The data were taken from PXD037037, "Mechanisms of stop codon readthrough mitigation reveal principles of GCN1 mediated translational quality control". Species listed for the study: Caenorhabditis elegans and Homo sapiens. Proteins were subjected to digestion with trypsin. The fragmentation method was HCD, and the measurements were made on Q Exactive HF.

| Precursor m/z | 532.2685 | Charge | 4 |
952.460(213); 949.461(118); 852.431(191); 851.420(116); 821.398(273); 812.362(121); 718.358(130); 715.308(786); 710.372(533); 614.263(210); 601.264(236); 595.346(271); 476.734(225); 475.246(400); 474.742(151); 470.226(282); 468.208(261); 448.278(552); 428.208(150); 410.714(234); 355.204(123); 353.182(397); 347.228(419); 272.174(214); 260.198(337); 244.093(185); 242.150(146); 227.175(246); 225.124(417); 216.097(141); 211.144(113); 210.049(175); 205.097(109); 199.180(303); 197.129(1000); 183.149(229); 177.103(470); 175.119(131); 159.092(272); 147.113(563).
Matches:
#1 AAGFSQIEWIAPHFTDHAK - 90%
Calculated monoisotopic mass: 2125.0381 Da
Mass error: +3.2 ppm
Explained intensity: 15%
Bond coverage: 5 of 18
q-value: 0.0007
Protein: Methyltransferase domain-containing protein (prmt-6, O61833)
Residues: 209-227
Order taken from the database: A1-A11, F14-D16, H17-A18
Peak annotations:
m/z 147.11: y1
m/z 159.09: imm W
m/z 355.20: y3
m/z 428.21: y7^2+
m/z 476.73: y8^2+
m/z 718.36: y6
m/z 952.46: y8